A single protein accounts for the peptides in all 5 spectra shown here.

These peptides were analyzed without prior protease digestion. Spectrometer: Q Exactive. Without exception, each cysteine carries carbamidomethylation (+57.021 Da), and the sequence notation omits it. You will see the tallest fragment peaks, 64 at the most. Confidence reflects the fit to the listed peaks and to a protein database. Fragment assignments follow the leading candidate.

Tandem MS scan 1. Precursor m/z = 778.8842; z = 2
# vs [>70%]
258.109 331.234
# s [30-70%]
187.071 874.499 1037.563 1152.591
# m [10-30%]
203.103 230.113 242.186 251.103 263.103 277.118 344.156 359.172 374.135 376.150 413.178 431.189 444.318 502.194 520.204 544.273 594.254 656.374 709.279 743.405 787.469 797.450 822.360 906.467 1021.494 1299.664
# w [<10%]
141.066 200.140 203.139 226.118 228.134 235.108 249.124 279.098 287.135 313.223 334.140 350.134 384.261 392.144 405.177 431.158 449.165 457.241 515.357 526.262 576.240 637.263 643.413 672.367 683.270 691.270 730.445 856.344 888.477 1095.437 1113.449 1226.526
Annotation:
m/z 203.14: y2
m/z 331.23: y3
m/z 444.32: y4
m/z 515.36: y5
m/z 643.41: y6
m/z 730.45: y7
m/z 787.47: y8
m/z 874.50: y9
m/z 1037.56: y10
m/z 1152.59: y11
m/z 1299.66: y12
m/z 258.11: b3
m/z 405.18: b4
m/z 520.20: b5
m/z 683.27: b6
m/z 1113.45: b11
m/z 1226.53: b12
m/z 313.22: y3-18
m/z 502.19: b5-18
m/z 1095.44: b11-18
m/z 230.11: a3
m/z 187.07: GE internal
m/z 200.14: KA internal
m/z 235.11: FD-28 internal
m/z 242.19: IK internal
m/z 249.12: EF-28 internal
m/z 251.10: YS internal
m/z 263.10: FD internal
m/z 277.12: EF internal
m/z 279.10: DY internal
m/z 287.14: SQA internal
m/z 334.14: GEF internal
m/z 344.16: GSQA internal
m/z 374.14: EFD-18 internal
m/z 384.26: AIKA internal
m/z 392.14: EFD internal
m/z 449.17: GEFD internal
ID: AGEFDYSGSQAIKAL
Estimated confidence: 0.99
Other possibilities: none found

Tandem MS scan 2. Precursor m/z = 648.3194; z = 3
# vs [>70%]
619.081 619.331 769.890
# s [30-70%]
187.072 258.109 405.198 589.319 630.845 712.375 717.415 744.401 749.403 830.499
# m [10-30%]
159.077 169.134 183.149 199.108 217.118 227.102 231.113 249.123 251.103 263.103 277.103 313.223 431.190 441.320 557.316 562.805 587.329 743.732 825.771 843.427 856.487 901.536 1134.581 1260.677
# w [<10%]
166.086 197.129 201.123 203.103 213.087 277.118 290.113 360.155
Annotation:
m/z 277.10: y2
m/z 405.20: y3
m/z 203.10: y3^2
m/z 589.32: y5
m/z 717.42: y6
m/z 830.50: y7
m/z 901.54: y8
m/z 587.33: y11^2
m/z 1260.68: y12
m/z 630.85: y12^2
m/z 712.38: y13^2
m/z 843.43: y15^2
m/z 258.11: b3
m/z 159.08: GE-28 internal
m/z 187.07: GE internal
m/z 249.12: EF-28 internal
m/z 251.10: YS internal
m/z 263.10: FD internal
m/z 277.12: EF internal
m/z 313.22: AIK internal
m/z 360.16: SGSQ internal
m/z 441.32: KALK internal
ID: AGEFDYSGSQAIKALKEE
Estimated confidence: 0.99
Other possibilities: none found

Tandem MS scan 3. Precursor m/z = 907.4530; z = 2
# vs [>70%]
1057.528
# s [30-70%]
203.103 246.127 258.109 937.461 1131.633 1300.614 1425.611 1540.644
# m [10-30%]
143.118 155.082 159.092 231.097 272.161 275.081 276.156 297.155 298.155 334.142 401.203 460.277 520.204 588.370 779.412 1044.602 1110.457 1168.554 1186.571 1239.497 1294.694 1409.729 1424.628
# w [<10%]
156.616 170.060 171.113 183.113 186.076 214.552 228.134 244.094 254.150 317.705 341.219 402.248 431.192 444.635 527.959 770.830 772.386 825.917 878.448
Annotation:
m/z 276.16: y2
m/z 460.28: y4
m/z 588.37: y5
m/z 1044.60: y10
m/z 1131.63: y11
m/z 1294.69: y12
m/z 1409.73: y13
m/z 258.11: b3
m/z 520.20: b5
m/z 334.14: GEF internal
ID: AGEFDYSGSQAIKALKE
Estimated confidence: 0.99
Other possibilities: none found

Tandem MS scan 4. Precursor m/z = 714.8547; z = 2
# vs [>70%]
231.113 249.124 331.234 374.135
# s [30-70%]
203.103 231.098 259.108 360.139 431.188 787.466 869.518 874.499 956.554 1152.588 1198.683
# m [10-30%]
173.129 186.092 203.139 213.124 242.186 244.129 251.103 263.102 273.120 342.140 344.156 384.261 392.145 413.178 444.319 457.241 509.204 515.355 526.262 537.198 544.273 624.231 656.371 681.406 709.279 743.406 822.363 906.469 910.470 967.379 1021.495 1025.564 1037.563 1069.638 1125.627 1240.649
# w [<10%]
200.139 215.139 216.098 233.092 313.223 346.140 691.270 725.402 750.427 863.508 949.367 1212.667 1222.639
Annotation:
m/z 203.14: y2
m/z 331.23: y3
m/z 444.32: y4
m/z 515.36: y5
m/z 787.47: y8
m/z 874.50: y9
m/z 1037.56: y10
m/z 1152.59: y11
m/z 392.15: b3
m/z 313.22: y3-18
m/z 259.11: b2-18
m/z 374.14: b3-18
m/z 537.20: b4-18
m/z 624.23: b5-18
m/z 967.38: b9-18
m/z 249.12: a2
m/z 200.14: KA internal
m/z 216.10: SQ internal
m/z 233.09: YS-18 internal
m/z 242.19: IK internal
m/z 251.10: YS internal
m/z 263.10: FD internal
m/z 273.12: GSQ internal
m/z 344.16: GSQA internal
m/z 384.26: AIKA internal
ID: EFDYSGSQAIKAL
Estimated confidence: 0.99
Other possibilities: none found

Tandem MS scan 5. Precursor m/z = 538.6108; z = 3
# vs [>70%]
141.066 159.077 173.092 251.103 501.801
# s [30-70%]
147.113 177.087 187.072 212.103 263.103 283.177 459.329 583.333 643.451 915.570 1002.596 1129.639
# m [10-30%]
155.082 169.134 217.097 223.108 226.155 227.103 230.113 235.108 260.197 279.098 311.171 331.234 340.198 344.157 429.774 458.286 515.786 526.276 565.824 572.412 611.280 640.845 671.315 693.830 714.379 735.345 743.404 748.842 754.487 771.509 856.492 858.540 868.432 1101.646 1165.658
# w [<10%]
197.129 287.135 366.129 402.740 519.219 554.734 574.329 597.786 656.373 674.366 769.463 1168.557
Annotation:
m/z 147.11: y1
m/z 260.20: y2
m/z 331.23: y3
m/z 459.33: y4
m/z 572.41: y5
m/z 643.45: y6
m/z 771.51: y7
m/z 858.54: y8
m/z 429.77: y8^2
m/z 915.57: y9
m/z 458.29: y9^2
m/z 1002.60: y10
m/z 501.80: y10^2
m/z 1165.66: y11
m/z 583.33: y11^2
m/z 640.85: y12^2
m/z 714.38: y13^2
m/z 187.07: b2
m/z 754.49: y7-17
m/z 574.33: y11-18^2
m/z 159.08: a2
m/z 223.11: YS-28 internal
m/z 235.11: FD-28 internal
m/z 251.10: YS internal
m/z 263.10: FD internal
m/z 279.10: DY internal
m/z 287.14: SQA internal
m/z 344.16: GSQA internal
m/z 366.13: DYS internal
ID: GEFDYSGSQAIKALK
Estimated confidence: 0.99
Other possibilities: none found

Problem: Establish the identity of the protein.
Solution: Multifunctional protein CAD (Cad, B2RQC6, Mus musculus).